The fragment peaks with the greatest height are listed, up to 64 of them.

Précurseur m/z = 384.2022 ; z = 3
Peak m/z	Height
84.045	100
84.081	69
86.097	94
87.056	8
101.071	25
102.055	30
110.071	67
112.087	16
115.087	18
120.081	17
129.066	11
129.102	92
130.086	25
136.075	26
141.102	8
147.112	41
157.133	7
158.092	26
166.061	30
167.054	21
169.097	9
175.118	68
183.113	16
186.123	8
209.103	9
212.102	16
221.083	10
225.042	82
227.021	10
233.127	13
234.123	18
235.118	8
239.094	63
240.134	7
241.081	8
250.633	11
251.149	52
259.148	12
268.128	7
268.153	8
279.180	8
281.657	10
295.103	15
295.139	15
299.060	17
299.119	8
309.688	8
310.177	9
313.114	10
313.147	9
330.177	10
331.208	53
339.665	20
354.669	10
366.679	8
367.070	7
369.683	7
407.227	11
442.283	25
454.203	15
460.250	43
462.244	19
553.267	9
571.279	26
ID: IHPNTQEGVR
Match probability: 99%
Modified residues: none; Formula: C48H79N17O16; Theoretical neutral mass: 1149.5891 Da; Intensity explained: 42%; Cleavages seen: 5 of 9; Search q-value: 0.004; From protein: Plastocyanin-like domain-containing protein (NITMOv2_3660, A0A0K2GHG0); Position in protein: 269-278; Organism: Nitrospira moscoviensis; Observed mass: 1149.585 Da
Peak labels:
84.045 Imm-E-H2O
86.097 Imm-L/I
175.118 y1
110.071 Imm-H
331.208 y3
251.149 b2
460.250 y4
102.055 Imm-E
158.092 y1-NH3
571.279 y5-NH3
101.071 Imm-Q
462.244 b4
112.087 Imm-R-NH3
295.139 int(PNT-H2O)
313.147 int(PNT)
87.056 Imm-N

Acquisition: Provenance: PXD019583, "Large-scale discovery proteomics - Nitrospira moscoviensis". Organism: Nitrospira moscoviensis. The sample: run type: fraction series; strain: M-1; genome: NZ_CP011801.1; material: cells; medium: NOB mineral salts medium with nitrite; setting: membrane bioreactor, steady state; extract: soluble protein fraction, high pH reversed-phase fractionated; fraction: high pH fraction 2. The digesting enzyme was trypsin. Note that the instrument was Q Exactive.